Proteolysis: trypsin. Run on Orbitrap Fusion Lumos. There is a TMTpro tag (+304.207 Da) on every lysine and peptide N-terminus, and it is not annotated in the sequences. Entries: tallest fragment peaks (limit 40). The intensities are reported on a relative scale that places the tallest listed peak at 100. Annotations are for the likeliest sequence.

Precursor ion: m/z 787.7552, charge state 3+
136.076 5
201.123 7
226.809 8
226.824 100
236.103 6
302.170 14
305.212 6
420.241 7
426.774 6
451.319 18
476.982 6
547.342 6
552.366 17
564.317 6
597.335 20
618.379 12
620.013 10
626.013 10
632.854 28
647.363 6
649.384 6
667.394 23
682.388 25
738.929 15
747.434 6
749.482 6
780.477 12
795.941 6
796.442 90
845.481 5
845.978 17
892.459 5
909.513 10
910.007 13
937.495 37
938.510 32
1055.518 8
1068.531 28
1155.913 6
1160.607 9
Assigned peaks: y1 at 451.319, y2 at 552.366, y3 at 667.394, y4 at 780.477, y5 at 909.513, y9^2 at 647.363, b3 at 618.379, b6 at 937.495, b7 at 1068.531, y3-H2O at 649.384, b4-H2O at 747.434, whole tag at 305.212
Possible identities: {"LAEFGDMPSSLEIN[Deamidated]TK": "99%"}
Molecular formula: C92[13C]14H171N19[15N]4O34S
Calculated mass: 2360.2431 Da
Error: +0.3 ppm
Share of listed intensity explained: 28%
Bonds covered: 8 of 15
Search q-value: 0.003
Species: Bdellovibrio bacteriovorus
Measured neutral mass: 2360.244 Da